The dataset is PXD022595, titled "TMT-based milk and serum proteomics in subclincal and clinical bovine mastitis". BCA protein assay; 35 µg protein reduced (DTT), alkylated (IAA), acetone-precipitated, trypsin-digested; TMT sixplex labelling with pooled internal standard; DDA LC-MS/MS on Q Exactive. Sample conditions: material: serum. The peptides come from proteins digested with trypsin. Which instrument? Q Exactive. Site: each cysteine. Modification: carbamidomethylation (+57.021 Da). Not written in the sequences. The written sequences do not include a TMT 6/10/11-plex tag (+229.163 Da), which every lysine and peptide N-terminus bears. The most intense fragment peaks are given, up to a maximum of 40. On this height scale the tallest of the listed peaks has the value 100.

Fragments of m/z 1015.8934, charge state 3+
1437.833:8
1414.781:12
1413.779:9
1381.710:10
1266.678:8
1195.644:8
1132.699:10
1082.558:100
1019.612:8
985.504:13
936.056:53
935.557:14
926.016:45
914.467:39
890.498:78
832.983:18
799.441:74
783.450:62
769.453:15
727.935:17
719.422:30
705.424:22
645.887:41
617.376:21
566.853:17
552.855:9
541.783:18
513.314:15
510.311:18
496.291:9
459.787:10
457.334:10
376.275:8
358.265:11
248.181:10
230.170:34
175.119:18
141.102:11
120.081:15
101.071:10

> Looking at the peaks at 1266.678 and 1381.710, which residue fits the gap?
The peaks are 115.032 apart, matching aspartate (D) with residue mass 115.027.

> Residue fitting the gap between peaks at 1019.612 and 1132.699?
Gap: 113.087 | Match: leucine or isoleucine (L/I) | Residue mass: 113.084

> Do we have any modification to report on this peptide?
Yes, the peptide bears deamidation on N17.

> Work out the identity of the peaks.
mz,ion
175.12,y1 +R
513.31,y4 +PIQ
799.44,y7 +GQT
914.47,y8 +N(+0.98)
985.50,y9 +A
1082.56,y10 +P
541.78,y10++
1195.64,y11 +I
1266.68,y12 +A
1381.71,y13 +D
459.79,b4++
1019.61,b5 +T
510.31,b5++
1132.70,b6 +I
566.85,b6++
617.38,b7++ +T
645.89,b8++ +G
1437.83,b9 +F
719.42,b9++
783.45,b10++ +Q
832.98,b11++ +V
890.50,b12++ +D
926.02,b13++ +A
496.29,y4-NH3
101.07,imm Q
120.08,imm F
230.17,intact tag

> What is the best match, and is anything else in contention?
TKTETITGFQVDAIPAN(+0.98)GQTPIQR (99%)

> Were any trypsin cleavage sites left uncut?
1 missed, following K2.